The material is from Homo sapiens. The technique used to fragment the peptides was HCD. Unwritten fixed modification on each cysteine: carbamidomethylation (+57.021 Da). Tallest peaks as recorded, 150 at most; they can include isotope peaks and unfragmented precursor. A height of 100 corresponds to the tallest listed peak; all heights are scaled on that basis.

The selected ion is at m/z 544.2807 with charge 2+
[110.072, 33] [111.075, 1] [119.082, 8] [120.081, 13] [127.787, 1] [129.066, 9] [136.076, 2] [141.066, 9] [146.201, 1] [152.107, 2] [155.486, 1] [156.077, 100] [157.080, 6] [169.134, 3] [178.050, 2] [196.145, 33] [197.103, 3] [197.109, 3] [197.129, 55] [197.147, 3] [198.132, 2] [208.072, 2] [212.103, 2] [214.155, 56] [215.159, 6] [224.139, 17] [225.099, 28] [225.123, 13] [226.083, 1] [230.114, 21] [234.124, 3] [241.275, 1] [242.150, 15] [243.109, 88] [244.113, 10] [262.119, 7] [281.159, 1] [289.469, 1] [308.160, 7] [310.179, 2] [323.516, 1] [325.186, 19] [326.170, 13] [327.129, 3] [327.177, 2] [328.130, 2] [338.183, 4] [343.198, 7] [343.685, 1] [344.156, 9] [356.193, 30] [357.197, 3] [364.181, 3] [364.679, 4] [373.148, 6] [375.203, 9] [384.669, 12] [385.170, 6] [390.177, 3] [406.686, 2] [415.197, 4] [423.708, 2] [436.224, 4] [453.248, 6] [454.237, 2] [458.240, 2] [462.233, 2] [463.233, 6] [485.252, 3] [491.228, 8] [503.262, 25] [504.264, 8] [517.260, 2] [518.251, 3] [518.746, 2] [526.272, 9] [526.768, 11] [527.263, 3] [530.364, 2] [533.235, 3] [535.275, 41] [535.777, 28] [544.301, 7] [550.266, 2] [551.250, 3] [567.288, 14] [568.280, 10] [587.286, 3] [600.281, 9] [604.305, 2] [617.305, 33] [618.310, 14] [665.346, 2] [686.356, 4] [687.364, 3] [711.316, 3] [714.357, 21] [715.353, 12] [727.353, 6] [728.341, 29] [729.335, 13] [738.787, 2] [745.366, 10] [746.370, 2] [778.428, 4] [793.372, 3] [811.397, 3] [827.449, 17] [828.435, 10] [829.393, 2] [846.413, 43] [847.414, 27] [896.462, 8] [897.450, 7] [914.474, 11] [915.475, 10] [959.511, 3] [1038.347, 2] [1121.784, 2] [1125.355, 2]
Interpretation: QLTQNFLSH (prob. 99%)
Modifications: none | Error: +1.0 ppm | Explained intensity: 73% | Bonds covered: 7 of 8 | From protein: G protein-coupled receptor kinase 6 (GRK6, P43250) | Taxon: Homo sapiens | Observed mass: 1086.547 Da | Order not fixed by the main ion series: Q1-L2
Peak identities: imm(H) = 110.07, imm(H) 13C = 111.08, imm(F) = 120.08, y1 = 156.08, y1 13C = 157.08, TQ-H2O internal = 212.10, a2 = 214.16, a2 13C = 215.16, b2-H2O = 224.14, y2-H2O = 225.10, b2-NH3 = 225.12, TQ internal = 230.11, NF-CO internal = 234.12, b2 = 242.15, y2 = 243.11, y2 13C = 244.11, NF internal = 262.12, b3-H2O = 325.19, b3-NH3 = 326.17, y3-H2O = 338.18, b3 = 343.20, TQN internal = 344.16, y3 = 356.19, y3 13C = 357.20, y6-H2O++ = 364.18, NFL internal = 375.20, QNF internal = 390.18, y7-NH3++ = 415.20, y7++ = 423.71, b4-H2O = 453.25, NFLS internal = 462.23, y4-H2O = 485.25, TQNF internal = 491.23, y4 = 503.26, y4 13C = 504.26, parent-H2O++ = 535.28, parent-H2O++ 13C = 535.78, b5-H2O = 567.29, y5-NH3 = 600.28, y5 = 617.31, y5 13C = 618.31, b6-H2O = 714.36, b6-H2O 13C = 715.35, y6-H2O = 727.35, y6-NH3 = 728.34, y6 = 745.37, y6 13C = 746.37, b7-H2O = 827.45, y7 = 846.41, y7 13C = 847.41, b8-H2O = 914.47, b8-H2O 13C = 915.48